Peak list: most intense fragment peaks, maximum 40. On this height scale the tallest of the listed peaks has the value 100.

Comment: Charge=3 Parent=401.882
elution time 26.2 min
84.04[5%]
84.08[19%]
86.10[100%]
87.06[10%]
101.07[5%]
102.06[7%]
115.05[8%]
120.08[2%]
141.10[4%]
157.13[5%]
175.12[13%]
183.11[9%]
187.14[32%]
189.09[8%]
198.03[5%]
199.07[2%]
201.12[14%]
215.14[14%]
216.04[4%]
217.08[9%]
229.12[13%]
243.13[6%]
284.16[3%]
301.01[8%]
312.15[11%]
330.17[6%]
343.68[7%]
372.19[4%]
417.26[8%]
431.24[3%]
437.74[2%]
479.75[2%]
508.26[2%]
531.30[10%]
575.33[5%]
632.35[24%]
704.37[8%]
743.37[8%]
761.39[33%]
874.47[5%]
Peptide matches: {"LDTLETNK[GG]R": "99%"}
PTMs: a diglycine remnant of ubiquitin on K8 | Formula: C49H86N16O19 | Calculated mass: 1202.6255 Da | Matched intensity: 78% | Cleavages seen: 7 of 8 | From protein: E3 ubiquitin-protein ligase TRIM13 (Trim13, Q9CYB0) | Residues: 161-169 | Species: Mus musculus | Residues whose order the peaks leave open: L1-D2
Assigned peaks:
175.12 y1
417.26 y2
531.30 y3
632.35 y4
761.39 y5
874.47 y6
437.74 y6(2+)
229.12 b2
330.17 b3
743.37 y5-18
372.19 y5-18(2+)
479.75 y7-17(2+)
312.15 b3-18
201.12 a2
187.14 internal TL-28
189.09 internal DT-28
199.07 internal DT-18
215.14 internal TL
217.08 internal DT
243.13 internal LE
84.04 E-18 immonium
86.10 L/I immonium
87.06 N immonium
102.06 E immonium

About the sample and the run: The sample material stems from Mus musculus. Recorded for this sample: material: macrophages; treatment: lipopolysaccharide; extract: K-ε-GG ubiquitin remnant peptide enrichment. Enzyme used for proteolysis: trypsin. How were the spectra acquired? On Q Exactive, using HCD.